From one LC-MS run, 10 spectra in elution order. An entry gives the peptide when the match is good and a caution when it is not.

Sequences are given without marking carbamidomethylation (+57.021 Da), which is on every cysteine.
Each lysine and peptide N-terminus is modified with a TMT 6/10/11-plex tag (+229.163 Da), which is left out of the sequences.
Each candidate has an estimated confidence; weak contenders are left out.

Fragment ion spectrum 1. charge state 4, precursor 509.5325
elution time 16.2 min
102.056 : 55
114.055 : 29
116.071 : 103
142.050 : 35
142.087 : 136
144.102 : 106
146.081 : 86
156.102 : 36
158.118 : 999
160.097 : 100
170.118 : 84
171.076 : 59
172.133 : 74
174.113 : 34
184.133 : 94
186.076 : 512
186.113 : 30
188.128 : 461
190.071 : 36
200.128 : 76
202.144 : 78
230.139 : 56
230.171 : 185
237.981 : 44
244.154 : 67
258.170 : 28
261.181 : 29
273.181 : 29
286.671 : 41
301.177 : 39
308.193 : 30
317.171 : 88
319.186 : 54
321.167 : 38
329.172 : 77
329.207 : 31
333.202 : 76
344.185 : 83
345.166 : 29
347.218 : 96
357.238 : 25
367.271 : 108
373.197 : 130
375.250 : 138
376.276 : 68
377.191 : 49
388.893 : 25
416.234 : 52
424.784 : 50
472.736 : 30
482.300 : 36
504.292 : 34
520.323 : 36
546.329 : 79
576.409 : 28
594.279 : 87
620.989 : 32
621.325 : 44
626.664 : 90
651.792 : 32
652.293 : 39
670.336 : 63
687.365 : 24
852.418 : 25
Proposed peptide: ADRDQEGADDKK, probability 0.90
Peak identities: 376.276 y1 | 367.271 y2²⁺ | 424.784 y3²⁺ | 482.300 y4²⁺ | 546.329 y6²⁺ | 416.234 b2 | 286.671 b3²⁺ | 687.365 b4 | 344.185 b4²⁺ | 472.736 b6²⁺ | 594.279 b9²⁺ | 651.792 b10²⁺ | 670.336 b4-NH3 | 102.056 imm E | 230.171 cleaved tag | 652.293 b10²⁺+i

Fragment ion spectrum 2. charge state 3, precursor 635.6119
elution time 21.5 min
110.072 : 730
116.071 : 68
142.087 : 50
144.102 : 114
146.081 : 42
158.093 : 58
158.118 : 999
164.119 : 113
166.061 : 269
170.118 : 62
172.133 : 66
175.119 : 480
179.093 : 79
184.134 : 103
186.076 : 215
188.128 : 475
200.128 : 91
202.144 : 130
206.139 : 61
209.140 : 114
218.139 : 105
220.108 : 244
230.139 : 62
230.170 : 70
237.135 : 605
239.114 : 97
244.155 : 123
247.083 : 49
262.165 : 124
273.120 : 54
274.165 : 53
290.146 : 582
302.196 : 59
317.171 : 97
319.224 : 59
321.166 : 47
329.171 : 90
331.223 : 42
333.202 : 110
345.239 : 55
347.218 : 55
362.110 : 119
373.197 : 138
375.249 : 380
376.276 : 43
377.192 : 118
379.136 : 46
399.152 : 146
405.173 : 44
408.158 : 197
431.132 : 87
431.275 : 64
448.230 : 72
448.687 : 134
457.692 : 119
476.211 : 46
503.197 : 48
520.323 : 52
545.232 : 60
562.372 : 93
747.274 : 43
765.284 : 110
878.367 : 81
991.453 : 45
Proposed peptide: none found

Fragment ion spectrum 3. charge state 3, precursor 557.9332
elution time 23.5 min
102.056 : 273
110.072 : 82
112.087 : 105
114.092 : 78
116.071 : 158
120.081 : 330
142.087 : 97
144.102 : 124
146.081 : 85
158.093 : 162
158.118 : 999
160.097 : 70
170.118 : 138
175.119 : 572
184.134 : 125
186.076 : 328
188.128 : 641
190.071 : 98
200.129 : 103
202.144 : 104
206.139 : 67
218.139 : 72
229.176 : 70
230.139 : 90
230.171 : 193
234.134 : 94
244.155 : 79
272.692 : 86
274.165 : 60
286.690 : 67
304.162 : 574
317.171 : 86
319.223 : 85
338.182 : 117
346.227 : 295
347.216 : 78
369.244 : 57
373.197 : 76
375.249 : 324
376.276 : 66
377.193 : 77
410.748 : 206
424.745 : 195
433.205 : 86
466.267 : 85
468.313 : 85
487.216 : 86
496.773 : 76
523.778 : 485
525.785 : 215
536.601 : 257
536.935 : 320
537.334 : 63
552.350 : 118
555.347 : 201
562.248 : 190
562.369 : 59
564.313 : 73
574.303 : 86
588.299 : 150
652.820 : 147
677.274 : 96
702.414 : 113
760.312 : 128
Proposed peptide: RVSFEM[Oxidation]DEEER, probability 0.99
Peak identities: 175.119 y1 | 304.162 y2 | 433.205 y3 | 562.248 y4 | 677.274 y5 | 286.690 b3²⁺ | 424.745 b5²⁺ | 158.093 y1-NH3 | 760.312 y6-CH4SO | 468.313 b2-NH3 | 555.347 b3-NH3 | 702.414 b4-NH3 | 536.601 parent-CH4SO³⁺ | 102.056 imm E | 112.087 imm R-NH3 | 120.081 imm F | 230.171 cleaved tag | 536.935 parent-CH4SO³⁺+i

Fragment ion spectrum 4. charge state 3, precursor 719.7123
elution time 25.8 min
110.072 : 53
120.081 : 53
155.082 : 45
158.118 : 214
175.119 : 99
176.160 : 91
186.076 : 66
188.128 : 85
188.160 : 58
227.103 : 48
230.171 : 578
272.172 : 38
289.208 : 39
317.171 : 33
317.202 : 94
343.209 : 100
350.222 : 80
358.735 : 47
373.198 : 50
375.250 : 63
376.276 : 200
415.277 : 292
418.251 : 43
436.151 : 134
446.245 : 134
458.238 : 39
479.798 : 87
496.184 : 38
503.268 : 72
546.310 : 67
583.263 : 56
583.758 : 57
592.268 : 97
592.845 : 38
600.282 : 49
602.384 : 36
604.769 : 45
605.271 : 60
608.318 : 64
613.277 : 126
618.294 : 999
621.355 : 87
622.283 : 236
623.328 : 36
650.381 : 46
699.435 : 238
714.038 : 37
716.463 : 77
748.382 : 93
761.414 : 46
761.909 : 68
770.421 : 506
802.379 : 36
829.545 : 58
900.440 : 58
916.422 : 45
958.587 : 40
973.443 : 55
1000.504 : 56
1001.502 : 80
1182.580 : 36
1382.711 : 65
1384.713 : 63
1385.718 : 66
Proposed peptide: SEGDPSNGPEELPSRK, probability 0.99
Peak identities: 376.276 y1 | 716.463 y4 | 358.735 y4²⁺ | 829.545 y5 | 415.277 y5²⁺ | 958.587 y6 | 479.798 y6²⁺ | 592.845 y8²⁺ | 621.355 y9²⁺ | 770.421 y12²⁺ | 317.202 b1 | 446.245 b2 | 503.268 b3 | 618.294 b4 | 802.379 b6 | 916.422 b7 | 973.443 b8 | 602.384 y3-NH3 | 699.435 y4-NH3 | 350.222 y4-NH3²⁺ | 761.414 y12-H2O²⁺ | 761.909 y12-NH3²⁺ | 600.282 b4-H2O | 289.208 a1 | 418.251 a2 | 714.038 parent-NH3³⁺ | 155.082 int GP | 227.103 int PE | 230.171 cleaved tag

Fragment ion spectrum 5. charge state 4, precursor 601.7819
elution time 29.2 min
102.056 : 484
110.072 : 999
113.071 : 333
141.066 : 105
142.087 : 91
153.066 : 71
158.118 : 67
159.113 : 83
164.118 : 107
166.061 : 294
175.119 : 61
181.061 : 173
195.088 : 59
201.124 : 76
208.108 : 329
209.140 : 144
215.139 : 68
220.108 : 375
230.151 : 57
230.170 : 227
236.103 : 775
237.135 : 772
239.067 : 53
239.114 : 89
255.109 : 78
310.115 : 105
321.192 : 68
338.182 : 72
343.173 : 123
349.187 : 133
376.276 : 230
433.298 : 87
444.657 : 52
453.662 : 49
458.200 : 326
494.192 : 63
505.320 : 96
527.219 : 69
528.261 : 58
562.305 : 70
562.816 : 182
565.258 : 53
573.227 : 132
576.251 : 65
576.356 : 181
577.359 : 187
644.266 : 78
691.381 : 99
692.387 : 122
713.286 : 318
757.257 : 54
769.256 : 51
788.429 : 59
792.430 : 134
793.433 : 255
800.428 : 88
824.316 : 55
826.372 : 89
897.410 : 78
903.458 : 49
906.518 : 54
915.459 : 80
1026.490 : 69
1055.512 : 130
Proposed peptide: none found

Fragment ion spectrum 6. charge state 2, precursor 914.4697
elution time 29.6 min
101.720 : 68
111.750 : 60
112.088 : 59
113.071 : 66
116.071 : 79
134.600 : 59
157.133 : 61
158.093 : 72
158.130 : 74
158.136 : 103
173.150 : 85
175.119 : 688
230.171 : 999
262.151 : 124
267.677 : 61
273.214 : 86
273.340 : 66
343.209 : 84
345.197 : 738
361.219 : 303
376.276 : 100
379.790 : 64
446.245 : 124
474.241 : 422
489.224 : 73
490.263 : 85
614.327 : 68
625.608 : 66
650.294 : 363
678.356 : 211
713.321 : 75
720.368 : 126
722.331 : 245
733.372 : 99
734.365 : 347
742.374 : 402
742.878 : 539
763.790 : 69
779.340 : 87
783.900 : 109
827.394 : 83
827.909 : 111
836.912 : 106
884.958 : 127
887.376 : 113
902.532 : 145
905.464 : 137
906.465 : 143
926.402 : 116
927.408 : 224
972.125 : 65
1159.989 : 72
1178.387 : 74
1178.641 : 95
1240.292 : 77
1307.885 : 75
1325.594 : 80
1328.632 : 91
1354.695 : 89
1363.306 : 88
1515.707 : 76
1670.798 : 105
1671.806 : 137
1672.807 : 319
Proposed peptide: DEAKFECEVSR, probability 0.99
Peak identities: 175.119 y1 | 262.151 y2 | 361.219 y3 | 490.263 y4 | 650.294 y5 | 779.340 y6 | 926.402 y7 | 1354.695 y9 | 742.374 y10²⁺ | 345.197 b1 | 474.241 b2 | 902.532 b4 | 1178.641 b6 | 734.365 b8²⁺ | 783.900 b9²⁺ | 158.093 y1-NH3 | 343.209 y3-H2O | 733.372 y10-H2O²⁺ | 446.245 a2 | 905.464 parent-H2O²⁺ | 112.088 imm R-NH3 | 230.171 cleaved tag | 742.878 y10²⁺+i

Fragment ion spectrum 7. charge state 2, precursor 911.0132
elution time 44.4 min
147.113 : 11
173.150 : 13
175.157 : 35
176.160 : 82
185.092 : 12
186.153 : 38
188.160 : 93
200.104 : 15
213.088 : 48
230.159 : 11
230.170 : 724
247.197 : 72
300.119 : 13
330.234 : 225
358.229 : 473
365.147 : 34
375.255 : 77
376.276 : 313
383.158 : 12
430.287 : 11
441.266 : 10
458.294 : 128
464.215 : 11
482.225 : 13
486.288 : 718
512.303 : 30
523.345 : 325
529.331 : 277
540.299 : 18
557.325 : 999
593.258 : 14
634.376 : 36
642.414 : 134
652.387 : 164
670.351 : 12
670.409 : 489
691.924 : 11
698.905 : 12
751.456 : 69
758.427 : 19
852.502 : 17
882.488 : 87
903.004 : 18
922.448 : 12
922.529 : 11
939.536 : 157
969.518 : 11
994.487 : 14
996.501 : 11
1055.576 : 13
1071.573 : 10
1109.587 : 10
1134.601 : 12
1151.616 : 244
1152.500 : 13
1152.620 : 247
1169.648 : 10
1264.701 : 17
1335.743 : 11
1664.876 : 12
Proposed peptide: QQAIPDSTVEFK, probability 0.99
Peak identities: 376.276 y1 | 523.345 y2 | 652.387 y3 | 751.456 y4 | 852.502 y5 | 939.536 y6 | 1151.616 y8 | 1264.701 y9 | 1335.743 y10 | 358.229 b1 | 486.288 b2 | 557.325 b3 | 670.409 b4 | 882.488 b6 | 969.518 b7 | 1169.648 b9 | 634.376 y3-H2O | 540.299 b3-NH3 | 1152.620 b9-NH3 | 330.234 a1 | 458.294 a2 | 529.331 a3 | 642.414 a4 | 185.092 int PD-CO | 200.104 int QA | 213.088 int PD | 300.119 int PDS | 230.170 cleaved tag

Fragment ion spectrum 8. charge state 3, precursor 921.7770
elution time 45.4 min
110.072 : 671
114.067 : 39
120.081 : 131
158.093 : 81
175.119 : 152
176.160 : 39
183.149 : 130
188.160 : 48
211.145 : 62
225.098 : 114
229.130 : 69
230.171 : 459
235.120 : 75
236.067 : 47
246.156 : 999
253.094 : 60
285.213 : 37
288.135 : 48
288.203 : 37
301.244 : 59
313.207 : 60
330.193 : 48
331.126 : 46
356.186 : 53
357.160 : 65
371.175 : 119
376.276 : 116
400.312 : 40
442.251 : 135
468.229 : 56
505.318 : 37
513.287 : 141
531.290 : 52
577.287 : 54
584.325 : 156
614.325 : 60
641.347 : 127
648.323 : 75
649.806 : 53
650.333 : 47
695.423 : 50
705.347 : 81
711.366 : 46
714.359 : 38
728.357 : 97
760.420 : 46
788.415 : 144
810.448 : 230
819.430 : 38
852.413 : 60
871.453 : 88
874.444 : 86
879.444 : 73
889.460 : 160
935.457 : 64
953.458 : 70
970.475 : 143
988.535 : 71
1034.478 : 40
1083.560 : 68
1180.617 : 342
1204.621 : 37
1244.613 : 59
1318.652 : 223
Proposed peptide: M[Oxidation]EAAGFTVSGADHPICPVM[Oxidation]LGDAR, probability 0.90
Peak identities: 175.119 y1 | 246.156 y2 | 531.290 y5 | 874.444 y8 | 1034.478 y9 | 1244.613 y11 | 577.287 b3 | 648.323 b4 | 705.347 b5 | 852.413 b6 | 953.458 b7 | 158.093 y1-NH3 | 229.130 y2-NH3 | 614.325 y6-CH4SO | 810.448 y8-CH4SO | 970.475 y9-CH4SO | 1083.560 y10-CH4SO | 1180.617 y11-CH4SO | 442.251 b2-CH4SO | 513.287 b3-CH4SO | 584.325 b4-CH4SO | 641.347 b5-CH4SO | 788.415 b6-CH4SO | 889.460 b7-CH4SO | 935.457 b7-H2O | 988.535 b8-CH4SO | 1318.652 b12-CH4SO | 331.126 int SGAD | 357.160 int CPV | 371.175 int PIC | 468.229 int PICP | 110.072 imm H | 120.081 imm F | 230.171 cleaved tag

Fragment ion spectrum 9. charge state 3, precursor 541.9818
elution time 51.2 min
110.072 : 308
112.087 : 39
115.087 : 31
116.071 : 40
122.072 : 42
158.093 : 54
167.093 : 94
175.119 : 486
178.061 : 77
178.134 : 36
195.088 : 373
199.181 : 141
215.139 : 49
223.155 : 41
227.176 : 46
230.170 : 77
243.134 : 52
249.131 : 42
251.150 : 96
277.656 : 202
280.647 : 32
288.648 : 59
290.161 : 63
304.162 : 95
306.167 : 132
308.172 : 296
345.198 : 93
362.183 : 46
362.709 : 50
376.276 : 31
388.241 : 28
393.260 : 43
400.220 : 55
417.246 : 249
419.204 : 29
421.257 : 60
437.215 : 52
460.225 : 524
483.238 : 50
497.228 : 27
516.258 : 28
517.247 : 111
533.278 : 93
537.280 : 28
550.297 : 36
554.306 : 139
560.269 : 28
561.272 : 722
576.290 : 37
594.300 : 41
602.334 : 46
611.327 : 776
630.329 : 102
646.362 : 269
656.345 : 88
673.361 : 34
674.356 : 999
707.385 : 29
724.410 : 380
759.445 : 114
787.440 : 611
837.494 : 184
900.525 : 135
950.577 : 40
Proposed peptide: DDTLLLIGHLER, probability 0.99
Peak identities: 175.119 y1 | 304.162 y2 | 417.246 y3 | 554.306 y4 | 277.656 y4²⁺ | 611.327 y5 | 306.167 y5²⁺ | 724.410 y6 | 362.709 y6²⁺ | 837.494 y7 | 950.577 y8 | 345.198 b1 | 460.225 b2 | 561.272 b3 | 674.356 b4 | 787.440 b5 | 900.525 b6 | 158.093 y1-NH3 | 400.220 y3-NH3 | 537.280 y4-NH3 | 594.300 y5-NH3 | 707.385 y6-NH3 | 656.345 b4-H2O | 533.278 a3 | 646.362 a4 | 759.445 a5 | 167.093 int GH-CO | 195.088 int GH | 199.181 int LL-CO | 215.139 int TL | 223.155 int HL-CO | 227.176 int LL | 243.134 int LE | 251.150 int HL | 308.172 int IGH | 421.257 int LIGH | 437.215 int GHLE | 110.072 imm H | 112.087 imm R-NH3 | 230.170 cleaved tag

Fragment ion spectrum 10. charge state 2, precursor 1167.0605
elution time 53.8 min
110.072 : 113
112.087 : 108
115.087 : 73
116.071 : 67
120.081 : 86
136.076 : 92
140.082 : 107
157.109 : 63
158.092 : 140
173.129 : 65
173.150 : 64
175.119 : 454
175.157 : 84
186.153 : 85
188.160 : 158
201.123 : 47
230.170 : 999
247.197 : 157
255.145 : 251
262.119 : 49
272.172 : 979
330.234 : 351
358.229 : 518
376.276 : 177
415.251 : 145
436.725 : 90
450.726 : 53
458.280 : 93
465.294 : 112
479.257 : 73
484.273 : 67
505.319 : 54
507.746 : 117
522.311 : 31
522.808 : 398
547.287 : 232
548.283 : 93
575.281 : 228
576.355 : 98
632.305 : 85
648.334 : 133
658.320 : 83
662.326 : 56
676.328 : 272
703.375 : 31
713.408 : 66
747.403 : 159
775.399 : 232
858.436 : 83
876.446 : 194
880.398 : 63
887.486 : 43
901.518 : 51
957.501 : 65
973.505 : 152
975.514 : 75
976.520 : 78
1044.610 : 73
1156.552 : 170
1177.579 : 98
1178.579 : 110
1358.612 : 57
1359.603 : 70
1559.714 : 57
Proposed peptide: QGCTVTVSDLYSMNFEPR, probability 0.99
Peak identities: 175.119 y1 | 272.172 y2 | 548.283 y4 | 662.326 y5 | 880.398 y7 | 1156.552 y9 | 1358.612 y11 | 358.229 b1 | 415.251 b2 | 575.281 b3 | 676.328 b4 | 775.399 b5 | 876.446 b6 | 975.514 b7 | 1177.579 b9 | 157.109 y1-H2O | 158.092 y1-NH3 | 255.145 y2-NH3 | 658.320 b4-H2O | 858.436 b6-H2O | 957.501 b7-H2O | 330.234 a1 | 547.287 a3 | 648.334 a4 | 747.403 a5 | 173.129 int TV-CO | 201.123 int TV | 262.119 int NF | 112.087 imm R-NH3 | 120.081 imm F | 136.076 imm Y | 230.170 cleaved tag | 976.520 b7+i | 1178.579 b9+i

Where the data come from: The sample derives from Mus musculus. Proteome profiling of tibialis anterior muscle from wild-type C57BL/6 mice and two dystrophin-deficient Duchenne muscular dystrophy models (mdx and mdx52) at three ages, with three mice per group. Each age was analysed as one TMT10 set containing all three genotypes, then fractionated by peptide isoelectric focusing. Sample details: strain: C57BL/6 background; material: tibialis anterior muscle; health: mixed: healthy and Duchenne muscular dystrophy models; multiplexed genotypes: wild type, mdx, mdx52 (3 mice each); fraction: IEF fraction 40. Proteins were digested with trypsin. The fragmentation method was HCD, and the measurements were made on Q Exactive.